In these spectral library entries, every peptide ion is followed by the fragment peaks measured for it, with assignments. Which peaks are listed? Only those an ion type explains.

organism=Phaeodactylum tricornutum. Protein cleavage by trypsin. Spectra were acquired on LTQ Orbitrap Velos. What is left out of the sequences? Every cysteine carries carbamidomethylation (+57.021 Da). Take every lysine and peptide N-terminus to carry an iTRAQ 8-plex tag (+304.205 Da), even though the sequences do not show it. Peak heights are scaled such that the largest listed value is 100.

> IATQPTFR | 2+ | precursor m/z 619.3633
175.119 [100] [y1]
820.431 [89] [y7]
503.261 [70] [y4-NH3]
418.294 [65] [b1]
520.288 [59] [y4]
305.210 [43] [whole tag]
749.394 [33] [y6]
305.160 [28] [y2-NH3]
489.332 [25] [b2]
158.092 [23] [y1-NH3]
101.071 [22] [imm. Q]
718.444 [15] [b4]
322.188 [14] [y2]
648.343 [13] [y5]
112.087 [13] [imm. R-NH3]
390.299 [13] [a1]
590.378 [11] [b3]
631.319 [11] [y5-NH3]
406.209 [11] [y3-NH3]
Confidence: 99%

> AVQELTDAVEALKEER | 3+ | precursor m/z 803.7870
376.246 [100] [b1]
475.315 [73] [b2]
1132.618 [64] [b8]
732.413 [62] [b4]
1178.657 [57] [y7]
674.887 [50] [y9 2+]
1061.575 [46] [b7]
968.018 [41] [y14 2+]
798.111 [41] [prec-NH3 3+]
175.119 [37] [y1]
1017.560 [36] [y15 2+]
304.162 [35] [y2]
603.374 [32] [b3]
1049.624 [32] [y6]
845.499 [26] [b5]
797.782 [25] [prec-H2O 3+]
1564.854 [24] [y11]
1277.740 [23] [y8]
782.929 [20] [y11 2+]
978.587 [19] [y5]
865.506 [18] [y4]
1348.768 [17] [y9]
433.206 [17] [y3]
1463.802 [17] [y10]
525.813 [16] [y6 2+ 13C]
589.831 [16] [y7 2+]
525.315 [15] [y6 2+]
903.988 [13] [y13 2+]
1118.110 [12] [b15 2+]
959.506 [11] [y14-NH3 2+]
258.109 [11] [internal QE]
839.475 [10] [y12 2+]
447.320 [10] [a2]
639.375 [10] [y8 2+]
Confidence: 99%